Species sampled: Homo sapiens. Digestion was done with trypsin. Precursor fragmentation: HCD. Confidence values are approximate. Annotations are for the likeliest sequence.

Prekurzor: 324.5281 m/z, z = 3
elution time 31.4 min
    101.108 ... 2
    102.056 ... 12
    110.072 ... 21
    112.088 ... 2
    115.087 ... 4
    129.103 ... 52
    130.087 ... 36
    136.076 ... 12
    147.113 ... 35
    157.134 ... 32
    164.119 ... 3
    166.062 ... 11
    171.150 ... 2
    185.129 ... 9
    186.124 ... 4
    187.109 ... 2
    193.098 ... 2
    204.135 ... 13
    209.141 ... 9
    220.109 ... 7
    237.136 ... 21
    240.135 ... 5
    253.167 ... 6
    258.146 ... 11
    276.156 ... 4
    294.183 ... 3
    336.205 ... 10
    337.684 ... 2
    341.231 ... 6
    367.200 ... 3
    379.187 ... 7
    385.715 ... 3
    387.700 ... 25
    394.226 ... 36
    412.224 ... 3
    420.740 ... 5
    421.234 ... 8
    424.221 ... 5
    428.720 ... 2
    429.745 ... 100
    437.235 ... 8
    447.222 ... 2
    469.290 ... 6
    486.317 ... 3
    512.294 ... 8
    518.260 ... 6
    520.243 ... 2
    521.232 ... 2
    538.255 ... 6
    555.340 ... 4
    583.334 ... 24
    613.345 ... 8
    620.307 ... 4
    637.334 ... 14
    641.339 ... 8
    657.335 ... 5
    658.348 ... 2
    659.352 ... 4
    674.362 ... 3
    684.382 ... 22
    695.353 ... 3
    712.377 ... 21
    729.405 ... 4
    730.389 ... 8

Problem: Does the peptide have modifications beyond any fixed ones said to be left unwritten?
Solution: The answer is no.

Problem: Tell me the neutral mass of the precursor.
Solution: The m/z less the proton mass (1.00728), all multiplied by 3, is 970.562 Da.

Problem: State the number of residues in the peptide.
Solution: It contains 9 residues.

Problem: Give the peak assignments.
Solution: 101.108 = immonium K; 102.056 = immonium E; 112.088 = immonium R-NH3; 129.103 = y1-H2O+; 130.087 = y1-NH3+; 147.113 = y1+; 157.134 = a2+; 185.129 = b2+; 258.146 = y2-H2O+; 276.156 = y2+; 337.684 = y6++; 341.231 = internal ALR; 385.715 = y7-NH3++; 394.226 = y7++; 420.740 = y8-H2O++; 421.234 = y8-NH3++; 429.745 = y8++; 447.222 = y4+; 518.260 = y5+; 657.335 = y6-NH3+; 674.362 = y6+

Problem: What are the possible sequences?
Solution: LALRAGNEK
Confidence in the match: 0.99